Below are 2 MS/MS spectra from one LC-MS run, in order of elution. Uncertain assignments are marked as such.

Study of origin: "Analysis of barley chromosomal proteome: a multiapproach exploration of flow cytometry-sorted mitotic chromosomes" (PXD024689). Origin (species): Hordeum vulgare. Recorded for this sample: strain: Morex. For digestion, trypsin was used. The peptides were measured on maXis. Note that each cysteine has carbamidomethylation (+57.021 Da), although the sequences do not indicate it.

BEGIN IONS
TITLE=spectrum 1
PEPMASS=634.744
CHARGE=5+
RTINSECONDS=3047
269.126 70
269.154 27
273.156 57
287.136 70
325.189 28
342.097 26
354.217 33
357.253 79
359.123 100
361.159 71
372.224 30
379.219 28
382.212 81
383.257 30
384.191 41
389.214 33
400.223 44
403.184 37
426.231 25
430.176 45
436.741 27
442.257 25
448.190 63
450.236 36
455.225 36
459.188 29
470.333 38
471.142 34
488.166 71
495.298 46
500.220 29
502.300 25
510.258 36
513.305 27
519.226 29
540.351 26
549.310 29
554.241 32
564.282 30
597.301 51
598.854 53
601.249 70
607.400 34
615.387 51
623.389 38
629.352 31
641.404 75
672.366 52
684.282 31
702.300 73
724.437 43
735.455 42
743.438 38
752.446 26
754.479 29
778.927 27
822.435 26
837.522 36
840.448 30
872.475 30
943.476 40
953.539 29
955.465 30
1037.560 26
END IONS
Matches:
#1 NDEELTKLLGGATIASGGVM[Oxidation]PNIHQHLLPK (good, 90%)
Ion assignments:
y3: 357.253
y4: 470.333
y5: 607.400
y6: 735.455
y10++: 598.854
y11++: 672.366
y14++: 778.927
y15++: 822.435
b3: 359.123
b4: 488.166
b5: 601.249
b6: 702.300
b8: 943.476
b3-NH3: 342.097
b4-NH3: 471.142
b6-H2O: 684.282
int GGAT: 287.136
int PNI: 325.189
int GGVM[Oxidation]: 361.159
int HQH: 403.184

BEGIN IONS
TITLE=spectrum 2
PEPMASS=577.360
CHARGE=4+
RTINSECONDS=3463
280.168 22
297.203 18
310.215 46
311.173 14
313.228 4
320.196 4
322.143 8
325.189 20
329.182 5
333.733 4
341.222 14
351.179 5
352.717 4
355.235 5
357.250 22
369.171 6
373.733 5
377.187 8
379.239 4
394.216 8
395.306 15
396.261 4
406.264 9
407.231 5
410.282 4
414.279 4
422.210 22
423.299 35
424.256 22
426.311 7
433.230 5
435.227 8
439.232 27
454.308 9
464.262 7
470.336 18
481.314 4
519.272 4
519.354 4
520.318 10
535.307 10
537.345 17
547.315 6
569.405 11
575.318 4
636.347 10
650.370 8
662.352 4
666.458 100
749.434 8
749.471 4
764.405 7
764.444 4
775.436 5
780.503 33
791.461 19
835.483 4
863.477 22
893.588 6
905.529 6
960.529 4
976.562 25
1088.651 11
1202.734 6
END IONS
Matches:
#1 LLAGVTIAHGGVLPNINPVLLPK (tentative, 45%)
#2 LLAGVTIAHGGVIPNINPVLLPK (tentative, 45%)
Ion assignments for the leading candidate:
y3: 357.250
y4: 470.336
y5: 569.405
y6: 666.458
y6++: 333.733
y7: 780.503
y8: 893.588
b4: 355.235
b5: 454.308
b13: 1202.734
y22-NH3++: 1088.651
b6-H2O: 537.345
a5: 426.311
int VLP: 310.215
int NPV: 311.173
int LPN: 325.189
int AGVT: 329.182
int LAGV: 341.222
int HGGV: 351.179
int PVLL: 423.299
int VLPN: 424.256
int PNIN: 439.232